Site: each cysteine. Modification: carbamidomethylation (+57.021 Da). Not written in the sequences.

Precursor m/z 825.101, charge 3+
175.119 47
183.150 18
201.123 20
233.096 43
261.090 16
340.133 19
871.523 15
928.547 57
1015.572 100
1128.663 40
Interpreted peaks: y(9) 1015.572 | y(8) 928.547 | y(1) 175.119 | a(2) 233.096 | y(10) 1128.663 | internal LS 201.123 | b(3)-H2O 340.133 | b(2) 261.090 | y(7) 871.523
Leading candidate: EMPLADSASTGTALLSGLEEIVLR, good, 90%
Modifications: none
Elemental formula: C106H181N27O38S
Monoisotopic mass: 2472.2782 Da
Explained intensity: 95%
Order not fixed by the main ion series: E1-M2, P3-L14, L18-L23

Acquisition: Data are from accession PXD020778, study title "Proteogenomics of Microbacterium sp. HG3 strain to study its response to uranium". The sample analysed here came from Microbacterium sp. Sample details: strain: HG3. The digesting enzyme was trypsin. What were the spectra measured on? Q Exactive HF.